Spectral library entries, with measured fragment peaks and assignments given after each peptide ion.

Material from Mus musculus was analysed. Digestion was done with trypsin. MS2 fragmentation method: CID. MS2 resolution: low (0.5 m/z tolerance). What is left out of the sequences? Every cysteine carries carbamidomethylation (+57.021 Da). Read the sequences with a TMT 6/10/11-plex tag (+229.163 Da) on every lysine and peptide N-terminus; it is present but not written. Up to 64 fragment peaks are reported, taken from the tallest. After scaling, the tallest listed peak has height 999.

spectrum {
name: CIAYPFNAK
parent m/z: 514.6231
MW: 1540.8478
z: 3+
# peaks
[281.30,136] <y3 2+>
[285.20,81]
[288.10,81]
[335.13,52]
[341.82,53]
[350.76,36]
[359.18,126] <y1-NH3>
[369.34,104] <b4 2+>
[376.27,329] <y1>
[394.76,418]
[403.31,999] <y5 2+>
[406.17,223]
[417.82,340] <b5 2+>
[421.78,77]
[428.43,55]
[430.62,121]
[441.85,302]
[447.28,189] <y2>
[463.97,738]
[476.14,47]
[477.33,84]
[478.34,42]
[484.73,104] <y6 2+>
[486.19,51]
[487.41,484]
[491.30,451] <b6 2+>
[492.48,57]
[496.87,54]
[500.43,283]
[501.57,89]
[503.05,43]
[505.15,166]
[505.78,212]
[508.58,149] <p-H2O 3+>
[548.32,171] <b7 2+>
[560.28,51]
[561.30,329] <y3>
[562.34,40] <y3 13C>
[568.97,659]
[570.00,108]
[571.19,56]
[574.18,120] <b3>
[575.23,39] <b3 13C>
[577.14,68]
[583.86,580] <b8 2+>
[604.33,105]
[682.25,88]
[700.32,48]
[708.47,54] <y4>
[736.52,45]
[737.28,724] <b4>
[738.32,89] <b4 13C>
[740.21,109]
[741.25,67]
[769.19,36]
[788.25,40]
[805.22,56]
[855.25,116]
[856.25,85]
[860.20,74]
[926.31,64]
[927.31,82]
[973.35,66]
[981.37,100] <b6>
}
Estimated confidence: high, 99%

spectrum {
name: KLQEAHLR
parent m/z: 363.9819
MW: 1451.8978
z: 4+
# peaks
[175.09,27] <y1>
[209.10,31]
[213.24,160] <y3 2+>
[231.16,27]
[241.04,14]
[248.75,443] <y4 2+>
[276.90,14]
[288.20,188] <y2>
[289.23,15]
[294.27,32] <b1 2+>
[304.35,15]
[319.93,18]
[350.77,128] <b2 2+>
[355.25,44]
[359.51,280] <p-H2O 4+>
[368.54,11]
[374.29,23]
[379.94,52]
[389.37,65]
[400.68,11]
[414.83,254] <b3 2+>
[425.14,217] <y3>
[426.18,44] <y3 13C>
[427.35,24]
[432.95,123]
[465.29,103]
[470.83,47]
[478.53,26]
[479.31,999] <b4 2+>
[496.19,42] <y4>
[500.82,22]
[506.38,13]
[514.80,233] <b5 2+>
[583.26,14]
[625.06,14]
}
Estimated confidence: high, 99%